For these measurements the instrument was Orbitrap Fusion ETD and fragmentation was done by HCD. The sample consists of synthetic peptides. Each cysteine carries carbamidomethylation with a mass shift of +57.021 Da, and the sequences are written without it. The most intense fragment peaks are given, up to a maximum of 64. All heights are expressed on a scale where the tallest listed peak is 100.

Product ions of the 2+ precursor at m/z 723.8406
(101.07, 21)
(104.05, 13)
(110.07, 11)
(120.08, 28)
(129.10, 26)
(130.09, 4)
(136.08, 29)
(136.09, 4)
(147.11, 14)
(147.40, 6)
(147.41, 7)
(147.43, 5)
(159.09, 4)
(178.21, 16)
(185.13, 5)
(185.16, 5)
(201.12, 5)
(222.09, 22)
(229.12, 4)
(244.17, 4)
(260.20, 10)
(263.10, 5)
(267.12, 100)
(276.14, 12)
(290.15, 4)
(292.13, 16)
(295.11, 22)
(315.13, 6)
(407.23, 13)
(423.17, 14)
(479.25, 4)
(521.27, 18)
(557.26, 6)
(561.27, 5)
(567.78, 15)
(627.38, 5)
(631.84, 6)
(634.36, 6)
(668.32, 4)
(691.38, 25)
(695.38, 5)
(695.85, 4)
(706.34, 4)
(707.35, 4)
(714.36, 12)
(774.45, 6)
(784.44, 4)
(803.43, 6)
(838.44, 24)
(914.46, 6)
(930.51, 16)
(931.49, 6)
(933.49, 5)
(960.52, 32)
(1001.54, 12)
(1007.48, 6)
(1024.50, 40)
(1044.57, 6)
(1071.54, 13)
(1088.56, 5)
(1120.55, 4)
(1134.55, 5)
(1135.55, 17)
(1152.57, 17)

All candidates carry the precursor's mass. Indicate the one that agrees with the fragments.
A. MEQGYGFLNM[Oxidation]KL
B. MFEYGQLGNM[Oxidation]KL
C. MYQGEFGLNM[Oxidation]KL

C: MYQGEFGLNM[Oxidation]KL. Tally of matched b and y ions: 6 for A, 4 for B and 10 for C.

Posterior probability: 0.99
Fragment ions: 260.20 y2, 407.23 y3, 521.27 y4, 634.36 y5, 691.38 y6, 838.44 y7, 1024.50 y9, 1152.57 y10, 295.11 b2, 423.17 b3, 627.38 y6-64, 774.45 y7-64, 960.52 y9-64, 1007.48 y9-17, 1088.56 y10-64, 1134.55 y10-18, 1135.55 y10-17, 567.78 y10-18(2+), 267.12 a2, 276.14 int M[Oxidation]K, 292.13 int YQ, 315.13 int QGE, 101.07 immonium Q, 104.05 immonium M, 120.08 immonium F, 136.08 immonium Y